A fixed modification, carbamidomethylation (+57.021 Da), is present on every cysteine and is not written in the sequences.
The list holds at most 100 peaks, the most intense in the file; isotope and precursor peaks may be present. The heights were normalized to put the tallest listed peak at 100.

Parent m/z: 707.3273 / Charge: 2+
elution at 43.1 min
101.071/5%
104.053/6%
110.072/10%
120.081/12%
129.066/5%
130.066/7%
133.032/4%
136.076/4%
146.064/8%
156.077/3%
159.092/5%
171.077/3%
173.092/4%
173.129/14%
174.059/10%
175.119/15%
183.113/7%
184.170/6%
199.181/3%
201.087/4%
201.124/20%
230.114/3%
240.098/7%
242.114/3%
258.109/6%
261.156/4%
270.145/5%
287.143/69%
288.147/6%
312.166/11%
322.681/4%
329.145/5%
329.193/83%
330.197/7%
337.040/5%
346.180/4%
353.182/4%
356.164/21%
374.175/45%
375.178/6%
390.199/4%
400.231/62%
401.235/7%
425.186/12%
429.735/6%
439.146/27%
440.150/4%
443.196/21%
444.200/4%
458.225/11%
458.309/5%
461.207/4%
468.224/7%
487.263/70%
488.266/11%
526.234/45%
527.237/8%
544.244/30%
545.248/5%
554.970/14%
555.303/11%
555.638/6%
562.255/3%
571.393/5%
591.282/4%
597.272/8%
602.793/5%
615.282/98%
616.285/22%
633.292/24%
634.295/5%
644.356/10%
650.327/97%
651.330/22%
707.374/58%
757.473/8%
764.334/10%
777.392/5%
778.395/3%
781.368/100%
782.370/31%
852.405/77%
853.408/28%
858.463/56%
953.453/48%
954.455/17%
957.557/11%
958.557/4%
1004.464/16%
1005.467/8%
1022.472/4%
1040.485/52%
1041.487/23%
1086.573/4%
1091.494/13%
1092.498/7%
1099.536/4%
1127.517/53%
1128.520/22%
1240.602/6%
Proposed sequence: (+42.01)-MLSSTAMYSAPGR
Confidence: 99%
Explained intensity: 72%
Cleavages seen: 11 of 12
Protein: Proteasome subunit beta type-1 (PSMB1, P20618)
Species: Homo sapiens
Fragment assignments: 175.119 is y1, 329.193 is y3, 400.231 is y4, 487.263 is y5, 650.327 is y6, 781.368 is y7, 852.405 is y8, 953.453 is y9, 1040.485 is y10, 1127.517 is y11, 1240.602 is y12, 174.059 is b1, 287.143 is b2, 374.175 is b3, 461.207 is b4, 562.255 is b5, 633.292 is b6, 764.334 is b7, 312.166 is y3-NH3, 468.224 is y9-H2O^2, 1022.472 is y10-H2O, 356.164 is b3-H2O, 443.196 is b4-H2O, 544.244 is b5-H2O, 615.282 is b6-H2O, 146.064 is a1, 346.180 is a3, 173.092 is internal TA, 173.129 is internal LS-CO, 183.113 is internal LS-H2O, 201.124 is internal LS, 104.053 is imm M, 136.076 is imm Y, 288.147 is b2 13C, 330.197 is y3 13C, 375.178 is b3 13C, 401.235 is y4 13C, 444.200 is b4-H2O 13C, 488.266 is y5 13C, 545.248 is b5-H2O 13C, 616.285 is b6-H2O 13C, 634.295 is b6 13C, 651.330 is y6 13C, 782.370 is y7 13C, 853.408 is y8 13C, 954.455 is y9 13C, 1041.487 is y10 13C, 1128.520 is y11 13C

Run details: The biological material was derived from Homo sapiens. The sample: strain: U2OS; material: cells; method: Q Exactive HF; fraction: F5. The proteins had been digested by trypsin. The data were collected using HCD fragmentation.